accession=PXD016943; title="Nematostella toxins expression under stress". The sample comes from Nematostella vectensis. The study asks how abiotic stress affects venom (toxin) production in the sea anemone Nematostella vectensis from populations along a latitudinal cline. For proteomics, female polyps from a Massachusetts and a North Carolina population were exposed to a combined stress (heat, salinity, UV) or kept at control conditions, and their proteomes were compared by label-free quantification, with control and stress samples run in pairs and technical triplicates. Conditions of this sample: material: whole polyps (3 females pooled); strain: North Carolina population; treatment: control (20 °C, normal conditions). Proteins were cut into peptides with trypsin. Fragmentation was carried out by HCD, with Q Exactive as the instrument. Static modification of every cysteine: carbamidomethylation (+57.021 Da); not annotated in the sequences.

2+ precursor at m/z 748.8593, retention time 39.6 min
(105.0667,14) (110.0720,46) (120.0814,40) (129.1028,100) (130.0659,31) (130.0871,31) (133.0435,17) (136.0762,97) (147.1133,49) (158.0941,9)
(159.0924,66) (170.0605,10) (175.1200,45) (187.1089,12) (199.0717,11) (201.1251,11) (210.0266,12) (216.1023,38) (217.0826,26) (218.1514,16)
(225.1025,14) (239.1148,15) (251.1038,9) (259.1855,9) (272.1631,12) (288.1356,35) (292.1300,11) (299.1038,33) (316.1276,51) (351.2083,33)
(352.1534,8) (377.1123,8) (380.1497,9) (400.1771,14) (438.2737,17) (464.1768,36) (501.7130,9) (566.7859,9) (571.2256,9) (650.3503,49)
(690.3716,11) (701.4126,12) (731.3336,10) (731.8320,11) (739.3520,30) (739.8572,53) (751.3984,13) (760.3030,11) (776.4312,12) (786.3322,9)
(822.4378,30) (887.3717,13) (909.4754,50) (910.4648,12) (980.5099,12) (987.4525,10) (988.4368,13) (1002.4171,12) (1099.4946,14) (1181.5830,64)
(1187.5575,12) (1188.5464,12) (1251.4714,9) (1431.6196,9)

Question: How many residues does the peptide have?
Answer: 13 residues.

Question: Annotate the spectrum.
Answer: 129.1028 -> y1-H2O | 130.0871 -> y1-NH3 | 136.0762 -> immonium Y | 147.1133 -> y1 | 159.0924 -> immonium W | 199.0717 -> internal-ES-H2O | 217.0826 -> internal-ES | 288.1356 -> a2 | 316.1276 -> b2 | 438.2737 -> y3 | 571.2256 -> b5-NH3 | 650.3503 -> y5 | 739.8572 -> precursor-H2O++ | 751.3984 -> y6 | 822.4378 -> y7 | 909.4754 -> y8 | 980.5099 -> y9 | 1181.5830 -> y11

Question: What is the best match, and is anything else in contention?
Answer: WESNASATPDYKK, 0.99

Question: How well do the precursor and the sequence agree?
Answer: Error in ppm: +6.5 (calculated m/z 748.8544).

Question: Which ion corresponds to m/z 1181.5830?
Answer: You are looking at y11 at m/z 1181.5830, which corresponds to the last 11 residues (SNASATPDYKK), charge 1+.

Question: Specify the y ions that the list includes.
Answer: y1, y3, y5, y6, y7, y8, y9 and y11.